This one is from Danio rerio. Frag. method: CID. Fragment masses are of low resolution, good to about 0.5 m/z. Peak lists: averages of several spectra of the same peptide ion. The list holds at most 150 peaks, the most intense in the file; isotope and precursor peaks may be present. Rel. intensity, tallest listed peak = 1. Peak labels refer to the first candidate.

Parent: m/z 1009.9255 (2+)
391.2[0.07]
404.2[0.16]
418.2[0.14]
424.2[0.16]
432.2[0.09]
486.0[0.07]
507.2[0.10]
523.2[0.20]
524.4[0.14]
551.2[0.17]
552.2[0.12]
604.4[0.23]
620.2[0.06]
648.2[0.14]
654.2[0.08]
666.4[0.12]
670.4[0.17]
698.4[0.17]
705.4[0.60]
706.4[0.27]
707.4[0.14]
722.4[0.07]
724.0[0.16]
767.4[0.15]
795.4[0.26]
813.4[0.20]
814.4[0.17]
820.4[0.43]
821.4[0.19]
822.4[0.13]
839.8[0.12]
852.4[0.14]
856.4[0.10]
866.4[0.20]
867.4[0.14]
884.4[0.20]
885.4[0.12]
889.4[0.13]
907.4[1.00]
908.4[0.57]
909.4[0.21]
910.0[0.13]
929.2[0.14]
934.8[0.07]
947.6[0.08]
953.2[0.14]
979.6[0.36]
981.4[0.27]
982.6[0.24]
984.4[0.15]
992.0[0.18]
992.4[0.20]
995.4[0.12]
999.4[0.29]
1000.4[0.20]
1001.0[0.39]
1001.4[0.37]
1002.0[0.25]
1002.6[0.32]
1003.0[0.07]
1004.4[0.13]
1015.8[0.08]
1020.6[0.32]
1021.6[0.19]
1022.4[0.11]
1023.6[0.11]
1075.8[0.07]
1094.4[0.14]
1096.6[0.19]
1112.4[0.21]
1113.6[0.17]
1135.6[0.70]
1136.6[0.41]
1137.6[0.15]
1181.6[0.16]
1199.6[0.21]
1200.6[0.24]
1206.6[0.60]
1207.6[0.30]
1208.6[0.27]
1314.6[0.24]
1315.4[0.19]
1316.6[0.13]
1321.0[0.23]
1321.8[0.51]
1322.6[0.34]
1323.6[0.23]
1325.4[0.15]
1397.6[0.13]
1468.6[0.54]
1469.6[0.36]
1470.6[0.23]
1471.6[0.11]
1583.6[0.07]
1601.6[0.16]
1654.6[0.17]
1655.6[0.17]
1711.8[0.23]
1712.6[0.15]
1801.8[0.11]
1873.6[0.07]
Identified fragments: 418.2 [y4], 604.4 [y6], 705.4 [y7], 820.4 [y8], 907.4 [y9], 1020.6 [y10], 1135.6 [y11], 1206.6 [y12], 1321.8 [y13], 1468.6 [y14], 1711.8 [y16], 551.2 [b4], 698.4 [b5], 813.4 [b6], 884.4 [b7], 999.4 [b8], 1112.4 [b9], 1199.6 [b10], 1314.6 [b11], 1601.6 [b14], 1801.8 [b16], 889.4 [y9-H2O], 795.4 [b6-H2O], 866.4 [b7-H2O], 981.4 [b8-H2O], 1094.4 [b9-H2O], 1181.6 [b10-H2O], 1397.6 [b12-H2O], 1583.6 [b14-H2O], 523.2 [a4], 670.4 [a5], 856.4 [a7 or y16²⁺], 1654.6 [b15-H2O or y15], 1001.0 [p-H2O²⁺], 706.4 [y7+i], 821.4 [y8+i], 885.4 [b7+i], 908.4 [y9+i], 1000.4 [b8+i], 1021.6 [y10+i], 1113.6 [b9+i], 1136.6 [y11+i], 1207.6 [y12+i], 1315.4 [b11+i], 1469.6 [y14+i]
Possible peptides:
- FC[Carbamidomethyl]GWFDADLSDTGEAEAK | 99%
Modified residues: carbamidomethylation on C2 | Theoretical neutral mass: 2017.8364 Da | Order not fixed by the main ion series: F1-C2, G3-W4, G13-E14, A15-E16, A17-K18